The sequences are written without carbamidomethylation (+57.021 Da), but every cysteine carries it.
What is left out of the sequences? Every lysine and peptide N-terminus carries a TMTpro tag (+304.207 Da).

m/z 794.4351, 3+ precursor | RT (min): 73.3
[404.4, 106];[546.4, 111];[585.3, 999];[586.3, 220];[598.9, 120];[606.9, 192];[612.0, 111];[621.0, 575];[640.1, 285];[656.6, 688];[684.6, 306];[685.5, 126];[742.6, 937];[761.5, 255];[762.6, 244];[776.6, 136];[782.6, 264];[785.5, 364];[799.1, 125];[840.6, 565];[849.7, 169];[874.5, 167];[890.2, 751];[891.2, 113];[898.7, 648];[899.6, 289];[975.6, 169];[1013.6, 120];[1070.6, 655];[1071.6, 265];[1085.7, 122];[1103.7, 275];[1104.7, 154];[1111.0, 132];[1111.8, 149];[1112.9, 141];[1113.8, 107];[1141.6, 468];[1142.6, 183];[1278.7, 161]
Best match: VAASQLTQHAGDLTVPAGGQR
Certainty: 0.99
Modifications: only the fixed ones; Mass error: +2.1 ppm; Matched intensity: 85%; From protein: ADP-ribosylation factor interacting protein 1, isoform CRA_b (Arfip1, A6J5X0); Species: Rattus norvegicus; Stretches of unproven order: S4-Q5, P16-R21
Annotation:
[404.4, 106] <b1>;[546.4, 111] <b3>;[585.3, 999] <y6>;[586.3, 220] <y6 M+1>;[598.9, 120] <unknown>;[606.9, 192] <unknown>;[612.0, 111] <unknown>;[621.0, 575] <b9^2>;[640.1, 285] <y13^2>;[656.6, 688] <b10^2>;[684.6, 306] <y7 or b11^2>;[685.5, 126] <unknown>;[742.6, 937] <b12^2>;[761.5, 255] <b5>;[762.6, 244] <unknown>;[776.6, 136] <unknown>;[782.6, 264] <unknown>;[785.5, 364] <y8>;[799.1, 125] <b13^2>;[840.6, 565] <b14-H2O^2>;[849.7, 169] <b14^2>;[874.5, 167] <b6>;[890.2, 751] <b15-H2O^2>;[891.2, 113] <unknown>;[898.7, 648] <y9>;[899.6, 289] <y9 M+1>;[975.6, 169] <b7>;[1013.6, 120] <y10>;[1070.6, 655] <y11>;[1071.6, 265] <y11 M+1>;[1085.7, 122] <b8-H2O>;[1103.7, 275] <b8>;[1104.7, 154] <b8 M+1>;[1111.0, 132] <unknown>;[1111.8, 149] <unknown>;[1112.9, 141] <unknown>;[1113.8, 107] <unknown>;[1141.6, 468] <y12>;[1142.6, 183] <y12 M+1>;[1278.7, 161] <y13>

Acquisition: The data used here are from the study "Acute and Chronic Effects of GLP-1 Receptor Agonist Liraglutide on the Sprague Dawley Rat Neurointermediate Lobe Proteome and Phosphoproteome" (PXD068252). Sample source (organism): Rattus norvegicus. Sample conditions: material: neurointermediate lobe of pituitary; strain: Sprague Dawley; fraction: 12. Digest: trypsin. Mass spectrometer Orbitrap Fusion Lumos, fragmentation CID. The fragment scans are low resolution (about ±0.5 m/z).